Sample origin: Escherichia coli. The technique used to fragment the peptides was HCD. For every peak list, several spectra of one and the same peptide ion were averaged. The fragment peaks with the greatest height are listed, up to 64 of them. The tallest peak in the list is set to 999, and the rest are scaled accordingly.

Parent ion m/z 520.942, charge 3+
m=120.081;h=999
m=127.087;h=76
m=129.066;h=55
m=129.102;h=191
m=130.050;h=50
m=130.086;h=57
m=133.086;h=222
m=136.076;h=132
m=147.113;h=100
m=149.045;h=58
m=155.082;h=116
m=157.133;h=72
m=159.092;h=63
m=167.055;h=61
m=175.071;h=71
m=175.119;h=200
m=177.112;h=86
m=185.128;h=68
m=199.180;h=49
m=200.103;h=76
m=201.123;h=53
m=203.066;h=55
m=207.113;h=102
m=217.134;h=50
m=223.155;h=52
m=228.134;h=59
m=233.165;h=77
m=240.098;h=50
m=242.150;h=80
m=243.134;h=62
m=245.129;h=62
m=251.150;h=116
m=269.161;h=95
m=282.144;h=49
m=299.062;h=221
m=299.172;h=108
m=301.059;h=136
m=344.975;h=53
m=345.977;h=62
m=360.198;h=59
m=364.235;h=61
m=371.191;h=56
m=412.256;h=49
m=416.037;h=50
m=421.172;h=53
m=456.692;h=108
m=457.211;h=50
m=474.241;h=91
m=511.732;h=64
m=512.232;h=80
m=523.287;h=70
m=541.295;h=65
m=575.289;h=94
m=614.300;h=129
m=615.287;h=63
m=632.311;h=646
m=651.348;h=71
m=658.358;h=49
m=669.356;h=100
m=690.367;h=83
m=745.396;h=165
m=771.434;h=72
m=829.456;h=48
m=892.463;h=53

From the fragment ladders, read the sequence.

The precursor at m/z 520.942, charge 3+, has a neutral mass of 1559.804 Da.

The y series goes from the C-terminus, and its starting value is water plus a proton (19.018):
y1 175.119: +156.101 = R
y3 360.198: +185.079 = a gap that may be A + N, or G + Q (this step gives no order)
y4 474.241: +114.043 = N
y5 575.289: +101.048 = T
y6 632.311: +57.022 = G
y7 745.396: +113.085 = L/I
y8 892.463: +147.067 = F
From the final y ion to the whole peptide (MH+): 668.35 = unidentified residues

From a start of one proton (1.007), the b ions read from the N-terminal end:
b2 200.103: +199.096 = a gap that may be A + Q (this step gives no order)
b3 299.172: +99.069 = V
b4 412.256: +113.084 = L/I
b5 541.295: +129.039 = E
b6 669.356: +128.061 = Q

From these steps alone: [199.096]VLEQFLGTN[185.079]R. L is written for L/I.

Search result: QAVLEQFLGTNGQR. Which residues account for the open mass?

QA accounts for the 199.096 gap (calc. 199.096).
GQ accounts for the 185.079 gap (calc. 185.080).
Peptide mass: 1559.806 Da (calculated).

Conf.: 0.99
Assignments:
immonium F	120.08
y1	175.12
b2	200.10
int. LE	243.13
b3-NH3	282.14
b3	299.17
y3	360.20
int. LEQ	371.19
b4	412.26
y4-NH3	457.21
y4	474.24
b5-H2O	523.29
b5	541.30
y5	575.29
y6-H2O	614.30
y6-NH3	615.29
y6	632.31
b6-H2O	651.35
b6	669.36
y7	745.40
y8	892.46